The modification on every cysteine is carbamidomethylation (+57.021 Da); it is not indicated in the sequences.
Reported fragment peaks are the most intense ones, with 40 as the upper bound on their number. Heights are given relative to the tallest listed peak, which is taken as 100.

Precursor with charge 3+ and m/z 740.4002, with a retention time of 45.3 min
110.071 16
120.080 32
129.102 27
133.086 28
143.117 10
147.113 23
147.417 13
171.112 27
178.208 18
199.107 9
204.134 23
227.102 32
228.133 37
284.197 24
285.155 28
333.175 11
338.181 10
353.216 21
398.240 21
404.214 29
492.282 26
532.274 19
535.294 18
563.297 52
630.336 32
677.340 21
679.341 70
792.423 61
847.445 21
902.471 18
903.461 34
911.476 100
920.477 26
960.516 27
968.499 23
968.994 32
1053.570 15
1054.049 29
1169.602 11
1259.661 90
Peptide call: LGLNPQSHLPELQLFQAEGK
Chance of being right: 0.99
Elemental formula: C100H159N27O30
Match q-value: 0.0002
Neutral mass: 2218.179 Da
Termini: one end was not made by the enzyme
Residues whose order the peaks leave open: L1-G2, P5-H8, P10-L12
Peak labels:
- 110.07: H immonium
- 120.08: F immonium
- 129.10: y1-H2O
- 143.12: a2
- 147.11: y1
- 171.11: b2
- 199.11: int PE-CO
- 204.13: y2
- 227.10: int PE
- 228.13: int LN
- 284.20: b3
- 285.16: int GLN
- 333.18: y3
- 338.18: int SHL
- 398.24: b4
- 404.21: y4
- 532.27: y5
- 563.30: int PQSHL
- 630.34: y11(2+)
- 679.34: y6
- 792.42: y7
- 847.45: b8
- 902.47: y8-H2O
- 903.46: y8-NH3
- 911.48: y16(2+)
- 920.48: y8
- 960.52: b9
- 968.50: y17(2+)
- 968.99: y17(2+) M+1
- 1169.60: b11-NH3
- 1259.66: y11

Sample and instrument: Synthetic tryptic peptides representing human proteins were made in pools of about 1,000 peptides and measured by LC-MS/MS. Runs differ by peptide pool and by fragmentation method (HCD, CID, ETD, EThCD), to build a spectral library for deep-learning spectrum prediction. Recorded for this sample: run type: standard; material: synthetic tryptic peptide pool. Instrument: Orbitrap Fusion ETD; fragmentation: HCD. Sample: chemically synthesised peptides.